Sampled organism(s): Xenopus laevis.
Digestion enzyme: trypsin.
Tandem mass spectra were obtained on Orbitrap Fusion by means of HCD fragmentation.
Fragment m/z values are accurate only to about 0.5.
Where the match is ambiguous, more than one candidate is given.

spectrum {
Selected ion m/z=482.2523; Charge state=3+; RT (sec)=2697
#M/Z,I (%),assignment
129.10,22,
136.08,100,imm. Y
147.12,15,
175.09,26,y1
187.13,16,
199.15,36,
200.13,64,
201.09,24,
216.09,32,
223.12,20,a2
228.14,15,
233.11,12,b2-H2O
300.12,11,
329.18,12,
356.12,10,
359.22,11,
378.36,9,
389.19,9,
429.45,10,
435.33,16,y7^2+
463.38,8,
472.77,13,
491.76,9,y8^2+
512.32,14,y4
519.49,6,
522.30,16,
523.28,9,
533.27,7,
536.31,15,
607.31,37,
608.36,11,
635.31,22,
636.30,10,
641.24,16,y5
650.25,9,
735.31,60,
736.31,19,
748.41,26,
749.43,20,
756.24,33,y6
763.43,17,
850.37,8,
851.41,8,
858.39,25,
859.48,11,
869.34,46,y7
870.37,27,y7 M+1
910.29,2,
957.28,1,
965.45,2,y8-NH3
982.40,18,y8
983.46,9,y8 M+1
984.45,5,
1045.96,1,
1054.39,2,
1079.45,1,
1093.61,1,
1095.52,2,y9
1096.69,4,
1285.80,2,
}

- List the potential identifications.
  YSVLILDEAHER
Reliability: 0.98
Alternatives: none found

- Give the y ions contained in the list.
  y1, y4, y5, y6, y7, y8 and y9.